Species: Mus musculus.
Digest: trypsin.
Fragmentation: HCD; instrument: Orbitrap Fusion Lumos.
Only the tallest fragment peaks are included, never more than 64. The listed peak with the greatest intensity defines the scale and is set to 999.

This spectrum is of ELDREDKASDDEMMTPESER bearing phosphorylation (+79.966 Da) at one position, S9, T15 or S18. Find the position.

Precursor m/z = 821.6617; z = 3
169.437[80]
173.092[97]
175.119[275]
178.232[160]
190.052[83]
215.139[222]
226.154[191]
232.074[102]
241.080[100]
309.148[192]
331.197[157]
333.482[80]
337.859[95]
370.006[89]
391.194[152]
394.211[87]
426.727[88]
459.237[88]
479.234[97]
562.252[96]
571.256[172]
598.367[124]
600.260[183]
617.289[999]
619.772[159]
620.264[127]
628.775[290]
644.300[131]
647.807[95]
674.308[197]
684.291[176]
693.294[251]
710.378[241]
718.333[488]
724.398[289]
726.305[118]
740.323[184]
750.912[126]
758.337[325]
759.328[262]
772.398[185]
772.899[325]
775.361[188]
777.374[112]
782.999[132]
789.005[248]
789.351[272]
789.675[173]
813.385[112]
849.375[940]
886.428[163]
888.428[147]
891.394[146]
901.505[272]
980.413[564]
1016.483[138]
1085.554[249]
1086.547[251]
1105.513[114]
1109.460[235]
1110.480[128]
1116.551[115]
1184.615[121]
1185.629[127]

S9 bears the modification, and the peptide is ELDREDKAS(ph)DDEMMTPESER. With the modification on S9 there is a fit to y6 at 718.333, y7 at 849.375 and y8 at 980.413; with it on T15 there is not. The ions y5 at 617.289, y7 at 849.375 and y8 at 980.413 fit S9 and not S18.

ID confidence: 0.99
Matched peaks: 175.119 is y1, 215.139 is a2, 309.148 is y5++, 391.194 is y3, 479.234 is b8++, 571.256 is b10-H3PO4++, 600.260 is y5-NH3, 617.289 is y5, 628.775 is b11-H3PO4++, 693.294 is b12-H3PO4++, 718.333 is y6, 740.323 is b6-H2O, 758.337 is b6, 789.005 is parent-H3PO4+++, 849.375 is y7, 886.428 is b7, 980.413 is y8, 1109.460 is y9